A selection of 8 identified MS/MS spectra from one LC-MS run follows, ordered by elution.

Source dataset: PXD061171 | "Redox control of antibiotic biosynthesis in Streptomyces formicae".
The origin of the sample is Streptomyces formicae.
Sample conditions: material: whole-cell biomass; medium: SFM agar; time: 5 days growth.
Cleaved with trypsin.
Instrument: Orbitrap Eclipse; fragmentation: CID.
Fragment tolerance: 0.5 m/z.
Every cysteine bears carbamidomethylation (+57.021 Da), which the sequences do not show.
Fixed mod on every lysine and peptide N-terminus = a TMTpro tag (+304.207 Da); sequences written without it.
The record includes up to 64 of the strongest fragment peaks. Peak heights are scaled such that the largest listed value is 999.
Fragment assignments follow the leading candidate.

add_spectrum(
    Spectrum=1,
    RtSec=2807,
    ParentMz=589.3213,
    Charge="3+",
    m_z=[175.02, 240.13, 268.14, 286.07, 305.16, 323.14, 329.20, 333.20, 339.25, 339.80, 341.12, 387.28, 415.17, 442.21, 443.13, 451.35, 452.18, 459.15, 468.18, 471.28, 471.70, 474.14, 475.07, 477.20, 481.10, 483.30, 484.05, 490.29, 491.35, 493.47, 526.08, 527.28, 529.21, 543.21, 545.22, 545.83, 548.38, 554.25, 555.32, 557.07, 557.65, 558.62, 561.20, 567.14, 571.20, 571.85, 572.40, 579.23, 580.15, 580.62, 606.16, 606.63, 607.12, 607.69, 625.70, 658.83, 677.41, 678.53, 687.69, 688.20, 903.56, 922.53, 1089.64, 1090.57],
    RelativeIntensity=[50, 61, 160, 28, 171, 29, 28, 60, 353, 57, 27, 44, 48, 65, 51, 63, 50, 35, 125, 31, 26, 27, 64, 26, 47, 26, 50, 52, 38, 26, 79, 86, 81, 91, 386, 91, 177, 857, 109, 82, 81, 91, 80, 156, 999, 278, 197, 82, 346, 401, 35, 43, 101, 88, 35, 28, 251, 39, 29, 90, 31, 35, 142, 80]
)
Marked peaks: y3++ at 339.25, y1+ at 451.35, b8++ at 545.22, y8-H2O++ at 571.85, y2+ or y8++ at 580.62, y3+ at 677.41, y3+ 13C at 678.53, b6+ at 903.56, b8+ at 1089.64, b8+ 13C at 1090.57
Top hit: EATPAEGEPEK (prob. 95%)
Theoretical neutral mass: 1764.9391 Da | Cleavages seen: 3 of 10 | Protein's organism: Streptomyces formicae | Observed mass: 1764.942 Da | Residues whose order the peaks leave open: E1-E6, G7-E8, P9-E10

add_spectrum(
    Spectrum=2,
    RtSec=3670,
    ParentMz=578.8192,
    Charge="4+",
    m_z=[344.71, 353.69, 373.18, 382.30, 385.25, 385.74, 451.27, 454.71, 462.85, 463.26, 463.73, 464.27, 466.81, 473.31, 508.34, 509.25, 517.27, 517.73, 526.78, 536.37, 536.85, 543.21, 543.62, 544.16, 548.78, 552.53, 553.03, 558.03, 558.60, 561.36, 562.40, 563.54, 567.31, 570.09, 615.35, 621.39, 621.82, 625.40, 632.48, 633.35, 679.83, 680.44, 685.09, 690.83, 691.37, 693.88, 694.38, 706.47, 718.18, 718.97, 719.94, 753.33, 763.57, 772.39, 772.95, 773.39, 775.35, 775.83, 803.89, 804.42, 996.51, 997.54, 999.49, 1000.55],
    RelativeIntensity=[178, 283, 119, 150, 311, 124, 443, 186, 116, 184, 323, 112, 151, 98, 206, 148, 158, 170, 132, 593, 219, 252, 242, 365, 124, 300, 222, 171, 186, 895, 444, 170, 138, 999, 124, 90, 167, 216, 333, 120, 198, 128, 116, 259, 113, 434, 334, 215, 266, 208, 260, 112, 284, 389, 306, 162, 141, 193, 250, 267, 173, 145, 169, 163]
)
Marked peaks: b4++ at 385.25, y1+ at 451.27, b5++ at 466.81, b11+++ at 536.37, y2+ at 552.53, y12+++ at 561.36, b8++ at 625.40, b3+ at 632.48, b3+ 13C at 633.35, y10++ at 690.83, b9++ at 693.88, y4+ at 706.47, y5+ at 763.57, y11++ at 772.39, b11++ at 803.89
Top hit: LTLHYTTDHYGPGTK (prob. 99%)
Theoretical neutral mass: 2311.2458 Da | Cleavages seen: 9 of 14 | Protein's organism: Streptomyces formicae | Observed mass: 2311.248 Da | Residues whose order the peaks leave open: L1-L3, T6-D8, P12-G13

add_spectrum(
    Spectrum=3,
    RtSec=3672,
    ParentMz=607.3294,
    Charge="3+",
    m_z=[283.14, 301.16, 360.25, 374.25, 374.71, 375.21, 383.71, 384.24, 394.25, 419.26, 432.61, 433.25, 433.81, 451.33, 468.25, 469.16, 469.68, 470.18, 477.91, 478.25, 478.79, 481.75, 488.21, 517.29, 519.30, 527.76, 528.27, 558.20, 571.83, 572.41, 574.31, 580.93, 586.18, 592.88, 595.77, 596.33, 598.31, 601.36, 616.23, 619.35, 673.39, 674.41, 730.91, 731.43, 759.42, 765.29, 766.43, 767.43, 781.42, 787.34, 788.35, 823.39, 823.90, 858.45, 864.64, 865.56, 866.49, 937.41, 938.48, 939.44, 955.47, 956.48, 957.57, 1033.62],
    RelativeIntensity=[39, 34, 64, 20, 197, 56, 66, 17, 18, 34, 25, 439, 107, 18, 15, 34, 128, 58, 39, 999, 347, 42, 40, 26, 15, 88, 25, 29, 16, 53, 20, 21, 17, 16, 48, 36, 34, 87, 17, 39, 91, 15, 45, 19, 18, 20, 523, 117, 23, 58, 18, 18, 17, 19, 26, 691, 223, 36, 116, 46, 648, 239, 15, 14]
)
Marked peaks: y3+ at 360.25, b1+ at 419.26, b5++ at 433.25, y9++ at 478.25, y4+ at 488.21, b7++ at 517.29, y10++ at 527.76, y5-H2O+ at 598.31, b3+ at 619.35, y6+ at 673.39, y6+ 13C at 674.41, b11++ at 730.91, b4+ at 766.43, b4+ 13C at 767.43, y7+ at 787.34, y7+ 13C at 788.35, y8+ at 858.45, b5+ at 865.56, b5+ 13C at 866.49, y9-NH3+ at 938.48, y9-NH3+ 13C at 939.44, y9+ at 955.47, y9+ 13C at 956.48, b7+ at 1033.62
Top hit: NISFVPANGQQGQR (prob. 99%)
Theoretical neutral mass: 1818.9661 Da | Cleavages seen: 9 of 13 | Protein's organism: Streptomyces formicae | Observed mass: 1818.966 Da | Residues whose order the peaks leave open: I2-S3, G9-Q10, G12-R14

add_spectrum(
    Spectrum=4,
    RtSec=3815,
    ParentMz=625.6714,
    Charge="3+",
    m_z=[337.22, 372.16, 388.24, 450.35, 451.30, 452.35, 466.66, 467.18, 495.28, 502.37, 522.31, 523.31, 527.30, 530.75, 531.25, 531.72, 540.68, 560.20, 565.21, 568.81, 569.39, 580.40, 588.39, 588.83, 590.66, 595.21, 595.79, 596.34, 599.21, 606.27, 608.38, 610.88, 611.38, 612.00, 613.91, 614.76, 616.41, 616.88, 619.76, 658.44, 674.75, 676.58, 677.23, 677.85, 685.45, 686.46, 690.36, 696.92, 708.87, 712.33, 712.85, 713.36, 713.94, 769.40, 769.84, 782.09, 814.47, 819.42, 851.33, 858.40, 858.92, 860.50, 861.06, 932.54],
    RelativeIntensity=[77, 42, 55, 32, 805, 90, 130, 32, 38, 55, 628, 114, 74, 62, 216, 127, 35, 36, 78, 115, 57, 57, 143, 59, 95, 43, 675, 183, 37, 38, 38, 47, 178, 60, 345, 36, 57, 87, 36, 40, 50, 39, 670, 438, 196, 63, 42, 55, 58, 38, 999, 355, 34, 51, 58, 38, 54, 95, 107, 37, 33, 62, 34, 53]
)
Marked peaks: y1+ at 451.30, y1+ 13C at 452.35, b6++ at 466.66, y2+ at 522.31, y2+ 13C at 523.31, b7++ at 531.72, b8++ at 595.79, b9++ at 677.23, y3+ at 685.45, y3+ 13C at 686.46, b4+ at 690.36, b10++ at 712.85, y4+ at 814.47, b5+ at 819.42, b6+ at 932.54
Top hit: DQAAELEEYAK (prob. 99%)
Theoretical neutral mass: 1873.9919 Da | Cleavages seen: 7 of 10 | Protein's organism: Streptomyces formicae | Observed mass: 1873.992 Da | Residues whose order the peaks leave open: D1-A4

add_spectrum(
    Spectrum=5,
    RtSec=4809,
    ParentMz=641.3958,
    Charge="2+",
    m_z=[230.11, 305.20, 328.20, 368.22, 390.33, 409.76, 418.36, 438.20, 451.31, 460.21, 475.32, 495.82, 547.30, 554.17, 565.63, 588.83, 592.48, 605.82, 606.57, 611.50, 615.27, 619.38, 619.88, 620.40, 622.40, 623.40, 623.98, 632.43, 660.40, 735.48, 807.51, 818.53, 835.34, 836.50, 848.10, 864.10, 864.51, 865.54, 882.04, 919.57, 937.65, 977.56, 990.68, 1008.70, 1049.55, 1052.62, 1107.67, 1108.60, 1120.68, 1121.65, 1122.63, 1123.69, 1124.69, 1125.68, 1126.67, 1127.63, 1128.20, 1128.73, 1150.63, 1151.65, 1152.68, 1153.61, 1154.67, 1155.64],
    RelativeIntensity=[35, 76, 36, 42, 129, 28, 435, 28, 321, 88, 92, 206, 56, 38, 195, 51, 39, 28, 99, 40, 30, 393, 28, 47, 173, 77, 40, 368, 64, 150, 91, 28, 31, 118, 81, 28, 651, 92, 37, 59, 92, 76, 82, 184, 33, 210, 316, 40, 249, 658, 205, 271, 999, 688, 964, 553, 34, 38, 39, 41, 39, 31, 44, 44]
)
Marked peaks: y3-NH3+ at 328.20, a1+ at 390.33, b1+ at 418.36, b2+ at 475.32, y5+ at 547.30, b3+ at 622.40, b3+ 13C at 623.40, parent-H2O++ at 632.43, y6+ at 660.40, b4+ at 735.48, y7+ at 807.51, b5-H2O+ at 818.53, b5+ at 836.50, y8+ at 864.51, y8+ 13C at 865.54, b6-H2O+ at 919.57, b6+ at 937.65, b7-H2O+ at 990.68, b7+ at 1008.70, b8+ at 1107.67, b8+ 13C at 1108.60
Top hit: LGFITTAVR (prob. 99%)
Theoretical neutral mass: 1280.7777 Da | Cleavages seen: 8 of 8 | Protein's organism: Streptomyces formicae | Observed mass: 1280.777 Da | Residues whose order the peaks leave open: none

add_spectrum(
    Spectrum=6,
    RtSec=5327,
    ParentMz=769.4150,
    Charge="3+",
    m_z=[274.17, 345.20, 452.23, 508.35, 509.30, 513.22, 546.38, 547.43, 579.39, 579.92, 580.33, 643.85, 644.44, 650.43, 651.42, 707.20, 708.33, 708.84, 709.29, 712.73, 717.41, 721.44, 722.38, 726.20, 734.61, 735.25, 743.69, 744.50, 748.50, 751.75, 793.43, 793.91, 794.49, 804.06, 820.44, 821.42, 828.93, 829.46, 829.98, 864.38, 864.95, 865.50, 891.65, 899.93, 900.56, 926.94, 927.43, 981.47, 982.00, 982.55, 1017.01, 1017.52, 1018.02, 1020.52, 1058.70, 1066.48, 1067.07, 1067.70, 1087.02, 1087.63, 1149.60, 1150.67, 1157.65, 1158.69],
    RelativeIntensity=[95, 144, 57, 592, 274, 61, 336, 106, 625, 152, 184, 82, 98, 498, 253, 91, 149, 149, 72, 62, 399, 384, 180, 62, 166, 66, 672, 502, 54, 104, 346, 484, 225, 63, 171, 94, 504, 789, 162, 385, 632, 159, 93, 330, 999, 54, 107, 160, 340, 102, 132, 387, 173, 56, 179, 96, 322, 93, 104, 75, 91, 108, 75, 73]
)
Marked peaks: y2+ at 274.17, y3+ at 345.20, y4+ at 508.35, y4+ 13C at 509.30, b3+ at 546.38, b3+ 13C at 547.43, y5+ at 579.39, b10++ at 643.85, y6+ at 650.43, y6+ 13C at 651.42, b11++ at 708.84, y7+ at 721.44, y7+ 13C at 722.38, b13++ at 793.91, y8+ at 820.44, y8+ 13C at 821.42, b14++ at 828.93, b15++ at 864.95, y9+ at 891.65, b16++ at 899.93, b17++ at 982.00, b18++ at 1017.52, y10+ at 1020.52, b8+ at 1058.70, b19++ at 1066.48, y11+ at 1149.60, b9+ at 1157.65
Top hit: AAVPTDAQVEEAVAAAYAVR (prob. 99%)
Theoretical neutral mass: 2305.2239 Da | Cleavages seen: 13 of 19 | Protein's organism: Streptomyces formicae | Observed mass: 2305.223 Da | Residues whose order the peaks leave open: A1-V3, P4-Q8

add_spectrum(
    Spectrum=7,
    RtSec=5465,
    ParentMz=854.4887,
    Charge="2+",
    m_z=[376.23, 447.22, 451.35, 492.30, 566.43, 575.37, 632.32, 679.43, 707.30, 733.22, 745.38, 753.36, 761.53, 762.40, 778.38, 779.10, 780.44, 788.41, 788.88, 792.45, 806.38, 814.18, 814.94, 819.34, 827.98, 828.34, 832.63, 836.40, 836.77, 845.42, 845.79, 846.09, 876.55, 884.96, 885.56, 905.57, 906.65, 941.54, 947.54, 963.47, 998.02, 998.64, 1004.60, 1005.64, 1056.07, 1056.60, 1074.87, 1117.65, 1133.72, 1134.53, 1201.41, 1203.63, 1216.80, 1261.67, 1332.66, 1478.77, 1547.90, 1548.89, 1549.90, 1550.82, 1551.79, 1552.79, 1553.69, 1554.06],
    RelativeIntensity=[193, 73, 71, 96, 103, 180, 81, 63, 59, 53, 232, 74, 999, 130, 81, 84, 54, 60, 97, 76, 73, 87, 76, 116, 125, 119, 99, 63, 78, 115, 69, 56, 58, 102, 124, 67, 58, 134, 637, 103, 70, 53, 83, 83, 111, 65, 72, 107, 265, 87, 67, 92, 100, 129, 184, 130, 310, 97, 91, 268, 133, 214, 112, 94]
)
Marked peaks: b1+ at 376.23, b2+ at 447.22, y4+ at 492.30, b3+ at 575.37, b4+ at 632.32, b5+ at 745.38, y7+ at 761.53, y7+ 13C at 762.40, b6+ at 832.63, parent-H2O++ at 845.42, y8+ at 876.55, b7+ at 947.54, y9+ at 963.47, b8+ at 1004.60, b9+ at 1117.65, y11+ at 1133.72, y11+ 13C at 1134.53, b10+ at 1216.80, y12+ at 1261.67, y13+ at 1332.66
Top hit: AAQGISDGIVGFLR (prob. 99%)
Theoretical neutral mass: 1706.9640 Da | Cleavages seen: 10 of 13 | Protein's organism: Streptomyces formicae | Observed mass: 1706.963 Da | Residues whose order the peaks leave open: G11-R14

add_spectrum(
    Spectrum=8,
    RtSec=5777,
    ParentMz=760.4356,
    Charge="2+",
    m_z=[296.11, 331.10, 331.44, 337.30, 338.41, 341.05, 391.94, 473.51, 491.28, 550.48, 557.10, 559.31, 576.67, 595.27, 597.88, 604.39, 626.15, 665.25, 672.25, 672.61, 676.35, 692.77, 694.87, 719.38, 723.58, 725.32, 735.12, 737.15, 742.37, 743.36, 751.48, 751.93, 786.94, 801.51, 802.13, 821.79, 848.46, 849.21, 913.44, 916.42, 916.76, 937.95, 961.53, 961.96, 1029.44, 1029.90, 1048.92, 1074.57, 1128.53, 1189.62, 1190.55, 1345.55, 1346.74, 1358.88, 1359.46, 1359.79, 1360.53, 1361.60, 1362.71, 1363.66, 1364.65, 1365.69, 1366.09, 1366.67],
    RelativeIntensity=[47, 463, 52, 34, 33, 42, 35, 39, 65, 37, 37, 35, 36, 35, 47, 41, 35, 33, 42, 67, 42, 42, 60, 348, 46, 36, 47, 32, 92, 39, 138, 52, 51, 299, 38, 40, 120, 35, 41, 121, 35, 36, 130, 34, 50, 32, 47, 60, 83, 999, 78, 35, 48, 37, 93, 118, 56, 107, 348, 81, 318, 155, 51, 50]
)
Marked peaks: y3+ at 331.10, b2+ at 491.28, y5+ at 559.31, b3+ at 604.39, b4+ at 719.38, parent-H2O++ at 751.48, y7+ at 801.51, b5+ at 848.46, y8+ at 916.42, b6+ at 961.53, y9+ at 1029.44, b7+ at 1074.57, y10+ at 1128.53, b8+ at 1189.62, b8+ 13C at 1190.55
Top hit: SVLDEIIDGVR (prob. 99%)
Theoretical neutral mass: 1518.8578 Da | Cleavages seen: 8 of 10 | Protein's organism: Streptomyces formicae | Observed mass: 1518.857 Da | Residues whose order the peaks leave open: G9-R11